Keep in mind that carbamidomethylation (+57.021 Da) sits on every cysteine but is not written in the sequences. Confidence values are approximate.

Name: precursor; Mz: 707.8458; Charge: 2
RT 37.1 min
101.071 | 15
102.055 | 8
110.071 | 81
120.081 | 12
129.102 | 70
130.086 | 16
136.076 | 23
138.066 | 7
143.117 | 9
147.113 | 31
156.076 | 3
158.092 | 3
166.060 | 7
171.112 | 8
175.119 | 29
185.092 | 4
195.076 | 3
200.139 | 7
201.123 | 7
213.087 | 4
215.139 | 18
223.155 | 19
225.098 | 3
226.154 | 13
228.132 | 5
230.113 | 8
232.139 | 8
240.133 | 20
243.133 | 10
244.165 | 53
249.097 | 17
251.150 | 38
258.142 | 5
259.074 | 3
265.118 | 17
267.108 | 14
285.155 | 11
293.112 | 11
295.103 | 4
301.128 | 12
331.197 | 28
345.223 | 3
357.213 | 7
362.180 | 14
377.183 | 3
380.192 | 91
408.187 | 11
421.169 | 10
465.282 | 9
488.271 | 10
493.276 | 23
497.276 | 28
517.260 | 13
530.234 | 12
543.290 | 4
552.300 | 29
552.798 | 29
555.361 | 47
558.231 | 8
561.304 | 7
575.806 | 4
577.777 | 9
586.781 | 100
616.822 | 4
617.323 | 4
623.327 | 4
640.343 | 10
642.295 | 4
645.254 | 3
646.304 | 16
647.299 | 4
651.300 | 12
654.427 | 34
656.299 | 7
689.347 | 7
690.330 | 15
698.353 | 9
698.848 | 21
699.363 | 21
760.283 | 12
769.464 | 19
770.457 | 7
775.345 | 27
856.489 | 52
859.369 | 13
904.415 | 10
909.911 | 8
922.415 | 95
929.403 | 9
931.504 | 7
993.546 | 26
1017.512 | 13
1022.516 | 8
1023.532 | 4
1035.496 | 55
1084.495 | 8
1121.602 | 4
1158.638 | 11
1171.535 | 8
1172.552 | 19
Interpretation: LEHLFEEGESPK
How sure: confident
Lower-ranked matches: -
Mass error: -0.4 ppm | Cleavages seen: 10 of 11 | Order not shown by the fragments: G8-E9
Identified fragments: 586.781 = y10 2+, 922.415 = y8, 380.192 = b3, 110.071 = imm. H, 129.102 = y1-H2O, 1035.496 = y9, 244.165 = y2, 251.150 = int(HL), 147.113 = y1, 331.197 = y3, 775.345 = y7, 493.276 = b4, 1172.552 = y10, 223.155 = int(HL-CO), 215.139 = a2, 249.097 = int(EH-H2O), 130.086 = y1-NH3, 646.304 = y6, 362.180 = b3-H2O, 267.108 = int(EH), 517.260 = y5, 226.154 = y2-H2O, 120.081 = imm. F, 651.300 = y11 2+, 243.133 = b2, 640.343 = b5, 577.777 = y10-H2O 2+, 465.282 = a4, 102.055 = imm. E, 1171.535 = b10, 1084.495 = b9, 642.295 = y11-H2O 2+, 185.092 = int(SP)

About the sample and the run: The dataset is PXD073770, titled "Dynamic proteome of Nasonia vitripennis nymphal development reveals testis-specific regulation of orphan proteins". Sample origin: Nasonia vitripennis. The digesting enzyme was trypsin. MS used: Q Exactive HF.